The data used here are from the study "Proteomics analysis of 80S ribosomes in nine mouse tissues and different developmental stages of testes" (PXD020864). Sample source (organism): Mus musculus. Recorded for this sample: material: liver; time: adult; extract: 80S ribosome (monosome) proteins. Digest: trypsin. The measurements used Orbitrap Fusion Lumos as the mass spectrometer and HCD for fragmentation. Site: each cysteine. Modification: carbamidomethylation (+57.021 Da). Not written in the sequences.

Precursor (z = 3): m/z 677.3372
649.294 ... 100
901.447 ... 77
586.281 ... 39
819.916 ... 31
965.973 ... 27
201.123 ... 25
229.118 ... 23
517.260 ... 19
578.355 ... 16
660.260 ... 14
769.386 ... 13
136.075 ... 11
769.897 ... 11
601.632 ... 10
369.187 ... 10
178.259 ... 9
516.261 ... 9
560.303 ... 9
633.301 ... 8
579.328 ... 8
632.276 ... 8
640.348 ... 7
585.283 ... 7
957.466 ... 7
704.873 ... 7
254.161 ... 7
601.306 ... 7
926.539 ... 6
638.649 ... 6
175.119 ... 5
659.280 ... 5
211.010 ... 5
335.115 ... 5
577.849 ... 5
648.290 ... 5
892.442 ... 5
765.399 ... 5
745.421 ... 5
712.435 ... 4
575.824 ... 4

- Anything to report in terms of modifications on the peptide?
  No, none to report.

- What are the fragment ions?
  136.08 imm. Y; 175.12 y1; 201.12 a2; 229.12 b2; 575.82 y9++; 579.33 y5; 633.30 b10++; 640.35 y10++; 704.87 y11++; 765.40 y6; 769.39 y12++; 819.92 y13++; 892.44 y14-H2O++; 901.45 y14++; 957.47 y15-NH3++; 965.97 y15++

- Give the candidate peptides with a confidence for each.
  VEYTEEERKTWGTVFR, 99%

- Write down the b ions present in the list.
  b2 and b10.

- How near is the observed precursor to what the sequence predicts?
  Error in ppm: -0.4 (calculated m/z 677.3374).

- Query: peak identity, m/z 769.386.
  The ion y12++ gives the peak at m/z 769.386; it corresponds to the last 12 residues (EEERKTWGTVFR), charge 2+.

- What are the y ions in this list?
  y1, y5, y6, y9, y10, y11, y12, y13, y14 and y15.